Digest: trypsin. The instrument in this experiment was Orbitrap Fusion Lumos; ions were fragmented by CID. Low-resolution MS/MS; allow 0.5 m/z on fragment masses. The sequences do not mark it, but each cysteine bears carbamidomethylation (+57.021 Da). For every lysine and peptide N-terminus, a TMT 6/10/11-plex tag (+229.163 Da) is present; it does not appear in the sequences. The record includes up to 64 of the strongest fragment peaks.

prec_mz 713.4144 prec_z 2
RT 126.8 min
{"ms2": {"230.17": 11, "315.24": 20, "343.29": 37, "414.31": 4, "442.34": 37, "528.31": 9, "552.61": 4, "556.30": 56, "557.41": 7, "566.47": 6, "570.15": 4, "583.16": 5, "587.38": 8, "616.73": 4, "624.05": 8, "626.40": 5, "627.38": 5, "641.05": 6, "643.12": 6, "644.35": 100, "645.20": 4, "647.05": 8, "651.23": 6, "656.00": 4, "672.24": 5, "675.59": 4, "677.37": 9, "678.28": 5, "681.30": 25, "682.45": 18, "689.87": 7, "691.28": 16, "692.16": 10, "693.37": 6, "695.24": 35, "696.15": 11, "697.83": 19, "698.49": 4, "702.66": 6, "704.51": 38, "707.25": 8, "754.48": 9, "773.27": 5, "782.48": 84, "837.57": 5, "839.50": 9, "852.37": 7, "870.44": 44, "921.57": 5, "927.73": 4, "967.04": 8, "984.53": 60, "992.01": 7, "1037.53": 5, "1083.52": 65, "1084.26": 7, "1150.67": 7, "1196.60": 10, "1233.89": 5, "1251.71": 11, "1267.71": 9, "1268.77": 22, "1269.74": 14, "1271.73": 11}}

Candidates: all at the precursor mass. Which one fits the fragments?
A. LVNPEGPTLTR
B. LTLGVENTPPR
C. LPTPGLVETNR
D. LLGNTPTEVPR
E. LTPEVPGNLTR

Option A. The matched b and y ions number 14 for A, 4 for B, 4 for C, 5 for D and 5 for E.

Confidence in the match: 0.99
Peak labels:
- y5, 587.38
- y6, 644.35
- y8, 870.44
- y9, 984.53
- y10, 1083.52
- b1, 343.29
- b2, 442.34
- b3, 556.30
- b5, 782.48
- b6, 839.50
- b8, 1037.53
- b9, 1150.67
- b10, 1251.71
- y6-18, 626.40
- y6-17, 627.38
- y8-18, 852.37
- a1, 315.24
- a2, 414.31
- a3, 528.31
- a5, 754.48
- precursor-18(2+), 704.51
- b3 M+1, 557.41
- y6 M+1, 645.20